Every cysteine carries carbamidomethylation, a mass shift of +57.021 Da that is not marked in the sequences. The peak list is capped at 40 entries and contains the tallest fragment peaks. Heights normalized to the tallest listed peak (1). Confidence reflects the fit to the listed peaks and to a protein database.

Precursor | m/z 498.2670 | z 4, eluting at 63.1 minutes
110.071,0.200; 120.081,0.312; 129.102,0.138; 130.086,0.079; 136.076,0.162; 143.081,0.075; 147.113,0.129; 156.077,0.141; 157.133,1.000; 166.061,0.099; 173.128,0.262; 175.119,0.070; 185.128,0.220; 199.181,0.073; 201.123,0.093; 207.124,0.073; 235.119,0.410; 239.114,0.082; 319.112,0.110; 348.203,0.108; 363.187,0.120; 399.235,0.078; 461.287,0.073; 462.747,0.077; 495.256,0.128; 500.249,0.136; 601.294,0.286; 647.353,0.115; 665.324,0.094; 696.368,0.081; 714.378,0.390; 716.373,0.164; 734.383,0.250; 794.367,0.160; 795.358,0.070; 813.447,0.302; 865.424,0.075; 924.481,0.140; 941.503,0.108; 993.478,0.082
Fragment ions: y1 147.113 | y3 363.187 | y4 500.249 | y5 601.294 | y6 714.378 | y7 813.447 | y8 941.503 | b2 185.128 | y1-H2O 129.102 | y1-NH3 130.086 | y6-H2O 696.368 | y8-NH3 924.481 | y8-NH3++ 462.747 | a2 157.133 | PH-CO internal 207.124 | PH internal 235.119 | TH internal 239.114 | LPH internal 348.203 | LPHL internal 461.287 | PHLLGE internal 647.353 | immonium H 110.071
Shortlist:
#1 ALPHLLGESMQVLTHTDK | highly likely
Molecular formula: C87H144N24O27S | Monoisotopic mass: 1989.0353 Da | Mass error: +1.8 ppm | Share of listed intensity explained: 63% | Bond coverage: 8 of 17 | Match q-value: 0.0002 | Precursor neutral mass: 1989.039 Da | Order not fixed by the main ion series: A1-L2, P3-M10, T16-D17

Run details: Protein cleavage by trypsin. Measured on Orbitrap Exploris 480 (HCD).